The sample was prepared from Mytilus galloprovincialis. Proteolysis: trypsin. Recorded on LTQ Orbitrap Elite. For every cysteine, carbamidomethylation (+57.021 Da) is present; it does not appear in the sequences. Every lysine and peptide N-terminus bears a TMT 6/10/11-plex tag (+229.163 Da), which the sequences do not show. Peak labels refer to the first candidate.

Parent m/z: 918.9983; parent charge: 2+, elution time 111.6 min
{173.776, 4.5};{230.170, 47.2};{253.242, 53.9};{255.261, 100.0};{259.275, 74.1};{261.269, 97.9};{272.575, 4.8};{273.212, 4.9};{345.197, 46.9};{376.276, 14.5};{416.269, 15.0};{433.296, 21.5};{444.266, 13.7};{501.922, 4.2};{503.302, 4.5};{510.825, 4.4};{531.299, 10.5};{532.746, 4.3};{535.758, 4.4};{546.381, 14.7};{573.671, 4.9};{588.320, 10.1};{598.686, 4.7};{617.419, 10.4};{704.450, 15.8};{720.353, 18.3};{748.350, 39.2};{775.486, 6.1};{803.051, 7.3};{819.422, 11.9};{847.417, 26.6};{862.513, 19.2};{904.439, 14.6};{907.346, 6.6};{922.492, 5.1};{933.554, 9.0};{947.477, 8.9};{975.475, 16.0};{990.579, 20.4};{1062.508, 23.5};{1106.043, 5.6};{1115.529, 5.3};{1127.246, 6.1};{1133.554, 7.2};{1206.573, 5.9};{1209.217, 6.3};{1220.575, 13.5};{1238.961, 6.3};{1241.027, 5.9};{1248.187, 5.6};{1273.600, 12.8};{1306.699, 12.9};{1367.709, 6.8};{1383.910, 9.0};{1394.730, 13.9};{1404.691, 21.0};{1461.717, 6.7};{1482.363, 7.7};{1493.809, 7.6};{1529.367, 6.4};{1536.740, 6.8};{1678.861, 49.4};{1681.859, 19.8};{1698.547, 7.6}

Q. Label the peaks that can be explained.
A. [(376.276, "y1 +K"), (433.296, "y2 +G"), (546.381, "y3 +L"), (617.419, "y4 +A"), (704.450, "y5 +S"), (775.486, "y6 +A"), (862.513, "y7 +S"), (933.554, "y8 +A"), (990.579, "y9 +G"), (1306.699, "y12 +GCV"), (345.197, "b1 +D"), (444.266, "b2 +V"), (531.299, "b3 +S"), (588.320, "b4 +G"), (748.350, "b5 +C"), (847.417, "b6 +V"), (904.439, "b7 +G"), (975.475, "b8 +A"), (1062.508, "b9 +S"), (1133.554, "b10 +A"), (1220.575, "b11 +S"), (1404.691, "b13 +AL"), (1461.717, "b14 +G"), (1115.529, "b10-H2O"), (1273.600, "b12-H2O"), (416.269, "a2"), (503.302, "a3"), (720.353, "a5"), (819.422, "a6"), (947.477, "a8"), (230.170, "whole tag")]

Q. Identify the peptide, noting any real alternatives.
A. DVSGCVGASASALGK
Assignment confidence: 0.99
Other possibilities: none